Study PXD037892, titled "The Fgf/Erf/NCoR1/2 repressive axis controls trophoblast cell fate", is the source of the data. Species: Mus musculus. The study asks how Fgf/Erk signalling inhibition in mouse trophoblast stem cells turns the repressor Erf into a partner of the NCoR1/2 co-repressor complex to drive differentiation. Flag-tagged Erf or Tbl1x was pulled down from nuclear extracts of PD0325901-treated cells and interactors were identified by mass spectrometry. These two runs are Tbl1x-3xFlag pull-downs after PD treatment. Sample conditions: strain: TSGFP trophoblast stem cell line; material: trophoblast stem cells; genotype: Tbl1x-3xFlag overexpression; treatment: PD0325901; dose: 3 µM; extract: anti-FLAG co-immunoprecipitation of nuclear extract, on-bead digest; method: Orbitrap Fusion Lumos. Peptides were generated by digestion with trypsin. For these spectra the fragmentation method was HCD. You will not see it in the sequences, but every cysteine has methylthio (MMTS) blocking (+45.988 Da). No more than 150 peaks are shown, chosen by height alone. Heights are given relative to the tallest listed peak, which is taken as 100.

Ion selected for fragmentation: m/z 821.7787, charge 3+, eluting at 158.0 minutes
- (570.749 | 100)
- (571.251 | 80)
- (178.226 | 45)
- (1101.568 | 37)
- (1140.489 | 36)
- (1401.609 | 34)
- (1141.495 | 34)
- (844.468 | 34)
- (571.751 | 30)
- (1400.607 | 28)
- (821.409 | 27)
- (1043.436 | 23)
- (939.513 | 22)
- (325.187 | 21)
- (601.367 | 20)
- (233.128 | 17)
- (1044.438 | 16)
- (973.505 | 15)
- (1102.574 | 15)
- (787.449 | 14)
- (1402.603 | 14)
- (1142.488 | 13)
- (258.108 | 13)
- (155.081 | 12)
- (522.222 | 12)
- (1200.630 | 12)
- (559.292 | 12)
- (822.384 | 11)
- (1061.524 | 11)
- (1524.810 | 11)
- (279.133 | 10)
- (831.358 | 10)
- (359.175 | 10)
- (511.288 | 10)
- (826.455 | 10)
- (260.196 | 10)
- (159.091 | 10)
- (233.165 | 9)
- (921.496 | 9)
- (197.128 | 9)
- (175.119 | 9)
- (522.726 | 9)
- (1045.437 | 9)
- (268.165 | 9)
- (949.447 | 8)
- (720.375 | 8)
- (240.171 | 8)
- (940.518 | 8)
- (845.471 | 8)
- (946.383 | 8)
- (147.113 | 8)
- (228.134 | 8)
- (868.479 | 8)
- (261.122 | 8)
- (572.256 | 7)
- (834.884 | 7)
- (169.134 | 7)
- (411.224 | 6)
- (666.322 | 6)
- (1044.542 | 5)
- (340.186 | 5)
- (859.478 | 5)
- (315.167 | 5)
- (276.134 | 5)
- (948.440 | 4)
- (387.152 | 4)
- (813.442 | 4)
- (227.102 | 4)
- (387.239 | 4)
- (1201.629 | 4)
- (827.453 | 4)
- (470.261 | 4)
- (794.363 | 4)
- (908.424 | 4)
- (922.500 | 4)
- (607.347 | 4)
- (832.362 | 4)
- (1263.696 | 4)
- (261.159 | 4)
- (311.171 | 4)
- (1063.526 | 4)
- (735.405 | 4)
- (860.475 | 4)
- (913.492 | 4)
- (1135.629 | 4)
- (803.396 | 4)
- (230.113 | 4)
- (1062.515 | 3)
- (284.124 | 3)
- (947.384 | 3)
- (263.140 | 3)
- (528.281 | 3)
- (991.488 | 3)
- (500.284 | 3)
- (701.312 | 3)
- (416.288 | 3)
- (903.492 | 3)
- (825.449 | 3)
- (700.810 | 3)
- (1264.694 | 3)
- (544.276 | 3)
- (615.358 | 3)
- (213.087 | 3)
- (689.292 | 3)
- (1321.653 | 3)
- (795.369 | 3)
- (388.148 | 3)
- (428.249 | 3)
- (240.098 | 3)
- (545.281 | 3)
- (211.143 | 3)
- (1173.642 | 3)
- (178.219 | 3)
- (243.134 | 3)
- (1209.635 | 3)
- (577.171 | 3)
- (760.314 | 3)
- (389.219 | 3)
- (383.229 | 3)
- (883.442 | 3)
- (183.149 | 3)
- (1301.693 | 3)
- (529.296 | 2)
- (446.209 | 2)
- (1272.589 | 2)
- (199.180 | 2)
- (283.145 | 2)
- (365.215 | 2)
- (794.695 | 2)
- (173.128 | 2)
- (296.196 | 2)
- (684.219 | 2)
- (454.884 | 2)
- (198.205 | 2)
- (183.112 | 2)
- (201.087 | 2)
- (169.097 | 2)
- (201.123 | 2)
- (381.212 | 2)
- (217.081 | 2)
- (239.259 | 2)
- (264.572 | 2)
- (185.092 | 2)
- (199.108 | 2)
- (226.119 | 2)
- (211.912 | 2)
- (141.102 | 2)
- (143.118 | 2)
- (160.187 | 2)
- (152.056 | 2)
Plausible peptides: {"VGASLTPELAPVQVGAEGWGQGVIK": 0.99}
Modifications: none; Molecular formula: C111H179N29O34; Precursor mass error: -1.1 ppm; Intensity explained: 28%; From protein: TCF3 fusion partner homolog (Tfpt, Q3U1J1); Location: 198-222; Measured neutral mass: 2462.314 Da; Stretches of unproven order: V1-A3, P7-L9, P11-V12, G20-Q21, G22-V23
Matched peaks: 1101.57 y11, 844.47 y8, 939.51 b10, 325.19 int. PVQ, 601.37 y6, 973.51 y9, 1102.57 y11 isotope, 787.45 y7, 258.11 int. GAE, 1200.63 y12, 1524.81 y15, 511.29 b6-H2O, 260.20 y2, 159.09 imm W, 921.50 b10-H2O, 268.17 int. APV, 940.52 b10 isotope, 845.47 y8 isotope, 147.11 y1, 228.13 b3, 868.48 b9, 411.22 int. PELA, 1044.54 y10, 340.19 int. PEL, 315.17 b4, 1201.63 y12 isotope, 922.50 b10-H2O isotope, 607.35 int. PELAPV, 1263.70 b13, 1135.63 b12, 416.29 y4, 1264.69 b13 isotope, 428.25 b5, 240.10 int. GAE-H2O, 1173.64 y24-H2O²⁺, 529.30 b6
Probably mixed in: LFQEEFPGIPYPPDAAVECHR, 3+, precursor 821.05. Ions: 175.12 y1, 261.16 b2, 389.22 b3, 831.36 y7, 946.38 y8, 948.44 b8, 1043.44 y9, 1061.52 b9, 1140.49 y10, 1400.61 y12